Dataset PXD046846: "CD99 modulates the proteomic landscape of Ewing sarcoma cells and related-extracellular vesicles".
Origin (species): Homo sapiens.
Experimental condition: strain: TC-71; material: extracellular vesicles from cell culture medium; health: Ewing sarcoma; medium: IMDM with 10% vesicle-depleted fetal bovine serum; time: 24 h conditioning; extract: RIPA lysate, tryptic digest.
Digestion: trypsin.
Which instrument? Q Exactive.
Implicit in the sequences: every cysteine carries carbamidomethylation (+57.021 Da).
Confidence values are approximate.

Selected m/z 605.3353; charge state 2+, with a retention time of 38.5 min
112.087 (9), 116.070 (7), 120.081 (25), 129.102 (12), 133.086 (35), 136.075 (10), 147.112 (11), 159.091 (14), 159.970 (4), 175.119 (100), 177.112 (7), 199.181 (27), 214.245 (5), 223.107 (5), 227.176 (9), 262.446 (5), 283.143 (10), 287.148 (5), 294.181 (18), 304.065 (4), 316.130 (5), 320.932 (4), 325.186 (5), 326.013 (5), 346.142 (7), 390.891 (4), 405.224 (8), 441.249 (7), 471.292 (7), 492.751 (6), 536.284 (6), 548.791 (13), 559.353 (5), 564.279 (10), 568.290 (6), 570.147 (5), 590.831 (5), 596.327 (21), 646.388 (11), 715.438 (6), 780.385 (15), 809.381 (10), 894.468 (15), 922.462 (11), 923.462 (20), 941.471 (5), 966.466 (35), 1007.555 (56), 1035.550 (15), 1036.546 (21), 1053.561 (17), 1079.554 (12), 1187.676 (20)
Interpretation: ILWESASLLR and a sodium ion in place of a proton (+21.982 Da), position not fixed by the fragments 90%
Source protein: Complement C3 (C3, Q2UVX4) | Residues: 1310-1319 | Precursor neutral mass: 1208.656 Da
Fragment matches: 112.087 -> R-NH3 immonium; 159.091 -> W immonium; 175.119 -> y1; 199.181 -> a2; 227.176 -> b2; 471.292 -> y4-NH3; 536.284 -> a4; 548.791 -> y9²⁺; 559.353 -> y5; 564.279 -> b4; 596.327 -> precursor-H2O²⁺; 646.388 -> y6; 780.385 -> y7-NH3; 809.381 -> b7; 894.468 -> a8; 922.462 -> b8; 966.466 -> y8-NH3; 1007.555 -> a9; 1035.550 -> b9; 1079.554 -> y9-NH3